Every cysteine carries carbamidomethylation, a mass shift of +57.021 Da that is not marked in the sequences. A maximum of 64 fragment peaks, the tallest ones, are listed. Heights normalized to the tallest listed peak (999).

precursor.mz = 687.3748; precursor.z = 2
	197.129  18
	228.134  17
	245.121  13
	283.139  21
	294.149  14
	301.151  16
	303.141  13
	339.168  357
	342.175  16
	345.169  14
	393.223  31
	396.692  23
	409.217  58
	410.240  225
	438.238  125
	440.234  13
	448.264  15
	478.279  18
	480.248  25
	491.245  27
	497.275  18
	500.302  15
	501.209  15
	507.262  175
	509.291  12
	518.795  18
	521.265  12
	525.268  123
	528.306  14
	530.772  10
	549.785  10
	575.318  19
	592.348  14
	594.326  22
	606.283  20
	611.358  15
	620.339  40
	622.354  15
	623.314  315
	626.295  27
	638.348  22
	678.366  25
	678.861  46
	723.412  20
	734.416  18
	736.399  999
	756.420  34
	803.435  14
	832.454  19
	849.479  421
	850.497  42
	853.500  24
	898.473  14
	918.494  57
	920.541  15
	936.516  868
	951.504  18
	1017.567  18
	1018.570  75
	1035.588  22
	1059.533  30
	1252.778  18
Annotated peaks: {"y3 +FSR": 409.217, "y5 +DV": 623.314, "y6 +L": 736.399, "y7 +I": 849.479, "y8 +S": 936.516, "y9 +V": 1035.588, "y10++ +N": 575.318, "b3 +[Gln->pyro-Glu]-QLN": 339.168, "b4 +V": 438.238, "b5 +S": 525.268, "b6 +I": 638.348, "y2-NH3": 245.121, "y5-NH3": 606.283, "y7-NH3": 832.454, "y8-H2O": 918.494, "y9-H2O": 1017.567, "y9-NH3": 1018.570, "y9-H2O++": 509.291, "b5-H2O": 507.262, "b6-H2O": 620.339, "b7-NH3": 734.416, "a2": 197.129, "a4": 410.240, "a5": 497.275, "precursor-H2O++": 678.366, "precursor-NH3++": 678.861, "int. LN": 228.134, "int. NVS-H2O": 283.139, "int. NVS": 301.151}
Peptide: [Gln->pyro-Glu]-QLNVSILDVFSR
Reliability: 0.99
Also possible: nothing close
Modified residues: cyclisation to pyroglutamate on the N-terminus; Monoisotopic mass: 1372.7351 Da; Share of listed intensity explained: 87%; Bond coverage: 7 of 11; Protein's organism: Flavobacterium johnsoniae; Residues the ladder does not order: Q1-L2, D8-V9, F10-R12

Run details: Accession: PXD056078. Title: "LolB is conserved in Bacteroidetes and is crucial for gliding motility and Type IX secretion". Sampled organism(s): Flavobacterium johnsoniae. The digestion used trypsin. Recorded on timsTOF Pro.